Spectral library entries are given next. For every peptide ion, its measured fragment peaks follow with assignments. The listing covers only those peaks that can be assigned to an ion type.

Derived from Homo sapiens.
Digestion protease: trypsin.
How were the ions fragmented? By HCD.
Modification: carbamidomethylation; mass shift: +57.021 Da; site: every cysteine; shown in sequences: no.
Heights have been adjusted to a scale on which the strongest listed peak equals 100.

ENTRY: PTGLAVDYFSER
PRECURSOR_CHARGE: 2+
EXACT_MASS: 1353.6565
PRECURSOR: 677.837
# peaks
1257.610|52 "y11",
1156.562|91 "y10",
1099.548|7 "y9",
986.458|100 "y8",
915.417|65 "y7",
816.352|59 "y6",
701.323|62 "y5",
538.262|15 "y4",
440.249|17 "b5",
422.243|4 "b5-H2O",
412.255|17 "a5",
391.195|4 "y3",
369.213|26 "b4",
343.198|5 "internal TGLA",
341.219|46 "a4",
272.159|4 "internal TGL",
256.129|45 "b3",
254.151|5 "internal TGL-H2O",
242.149|4 "internal GLA",
238.118|29 "b3-H2O",
199.108|26 "b2",
181.097|6 "b2-H2O",
175.119|11 "y1",
171.113|41 "a2",
159.077|4 "internal TG",
136.075|6 "immonium Y",
120.081|4 "immonium F"
Assignment confidence: firm, 99%

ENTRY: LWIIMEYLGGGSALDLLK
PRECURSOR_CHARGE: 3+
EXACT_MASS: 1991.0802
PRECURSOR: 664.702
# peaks
1043.613|11 "y11",
949.485|15 "b7",
930.527|100 "y10",
921.497|2 "a7",
912.512|6 "y10-H2O",
873.505|25 "y9",
816.486|15 "y8",
786.424|21 "b6",
759.462|11 "y7",
758.425|4 "a6",
672.433|15 "y6",
657.383|7 "b5",
601.394|14 "y5",
544.293|5 "internal WIIM",
537.238|5 "internal IMEY",
526.341|9 "b4",
488.311|13 "y4",
487.260|8 "internal IIME",
456.764|3 "y10-H2O²⁺",
428.252|4 "y9-H2O²⁺",
424.154|8 "internal MEY",
413.256|19 "b3",
399.740|4 "y8-H2O²⁺",
374.176|7 "internal IME",
373.283|10 "y3",
342.203|3 "internal LDL",
300.172|35 "b2",
277.155|2 "internal YL",
272.176|12 "a2",
261.091|8 "internal ME",
260.197|7 "y2",
249.161|6 "internal YL-CO",
245.132|3 "internal IM",
227.176|6 "internal II",
199.181|4 "internal II-CO",
159.092|4 "immonium W",
147.113|6 "y1",
136.076|43 "immonium Y",
130.087|4 "y1-NH3",
129.103|3 "y1-H2O"
Assignment confidence: firm, 99%